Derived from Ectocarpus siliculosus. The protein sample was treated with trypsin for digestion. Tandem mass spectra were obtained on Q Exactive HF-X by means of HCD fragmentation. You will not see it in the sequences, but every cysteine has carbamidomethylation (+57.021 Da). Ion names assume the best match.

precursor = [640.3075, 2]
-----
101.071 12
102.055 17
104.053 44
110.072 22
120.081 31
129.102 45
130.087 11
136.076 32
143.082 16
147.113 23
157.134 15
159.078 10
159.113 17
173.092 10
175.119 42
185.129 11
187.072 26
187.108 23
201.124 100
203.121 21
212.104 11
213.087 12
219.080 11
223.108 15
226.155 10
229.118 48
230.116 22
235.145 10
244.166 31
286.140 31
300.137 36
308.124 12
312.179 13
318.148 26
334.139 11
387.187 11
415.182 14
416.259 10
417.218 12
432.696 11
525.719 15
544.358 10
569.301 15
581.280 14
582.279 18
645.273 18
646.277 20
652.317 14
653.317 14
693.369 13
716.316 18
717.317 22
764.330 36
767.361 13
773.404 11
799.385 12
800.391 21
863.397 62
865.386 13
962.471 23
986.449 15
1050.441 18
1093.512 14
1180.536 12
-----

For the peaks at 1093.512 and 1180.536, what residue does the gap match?
Spacing 87.024 -> serine (S), residue mass 87.032.

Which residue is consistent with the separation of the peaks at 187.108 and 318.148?
The separation is 131.040, consistent with methionine (M) at residue mass 131.040.

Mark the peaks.
imm E = 102.055 | imm M = 104.053 | y1-H2O = 129.102 | y1-NH3 = 130.087 | y1 = 147.113 | a2 = 159.113 | b2 = 187.108 | b3-H2O = 300.137 | b3 = 318.148 | y3-H2O = 387.187 | b4 = 417.218 | y5-H2O = 645.273 | y6 = 764.330 | y7 = 863.397 | y8 = 962.471 | b9-H2O = 986.449 | y9 = 1093.512 | y10 = 1180.536

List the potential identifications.
VSMVVTEEEEK (confident, 99%)

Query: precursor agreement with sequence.
The error is -0.7 ppm relative to the theoretical m/z of 640.3079.